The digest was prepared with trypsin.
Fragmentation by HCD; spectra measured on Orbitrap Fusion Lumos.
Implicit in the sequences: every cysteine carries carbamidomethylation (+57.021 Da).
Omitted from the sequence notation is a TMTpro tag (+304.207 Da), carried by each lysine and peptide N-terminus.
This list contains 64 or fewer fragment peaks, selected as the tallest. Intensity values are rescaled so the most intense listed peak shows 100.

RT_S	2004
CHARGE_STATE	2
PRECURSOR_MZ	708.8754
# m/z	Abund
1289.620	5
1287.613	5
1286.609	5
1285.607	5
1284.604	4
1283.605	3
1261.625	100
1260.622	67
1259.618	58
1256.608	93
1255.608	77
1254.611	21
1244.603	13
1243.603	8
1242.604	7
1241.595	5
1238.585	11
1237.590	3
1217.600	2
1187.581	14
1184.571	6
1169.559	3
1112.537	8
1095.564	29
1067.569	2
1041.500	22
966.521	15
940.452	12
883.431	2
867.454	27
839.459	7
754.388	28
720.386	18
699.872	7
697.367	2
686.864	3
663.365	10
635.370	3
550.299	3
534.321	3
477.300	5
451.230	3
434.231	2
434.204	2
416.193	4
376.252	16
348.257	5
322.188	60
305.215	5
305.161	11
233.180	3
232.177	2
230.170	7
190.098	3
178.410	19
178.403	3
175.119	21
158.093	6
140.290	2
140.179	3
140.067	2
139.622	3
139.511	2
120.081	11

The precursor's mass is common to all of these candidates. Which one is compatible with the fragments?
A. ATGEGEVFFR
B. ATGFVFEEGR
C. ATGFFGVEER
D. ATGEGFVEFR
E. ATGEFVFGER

Option D.

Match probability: 99%
Fragment ions:
175.119  y1
322.188  y2
451.230  y3
550.299  y4
697.367  y5
754.388  y6
883.431  y7
940.452  y8
1041.500  y9
376.252  b1
477.300  b2
534.321  b3
663.365  b4
720.386  b5
867.454  b6
966.521  b7
1095.564  b8
158.093  y1-NH3
305.161  y2-NH3
434.204  y3-NH3
348.257  a1
635.370  a4
839.459  a6
1067.569  a8
699.872  precursor-H2O++
120.081  F immonium
305.215  intact tag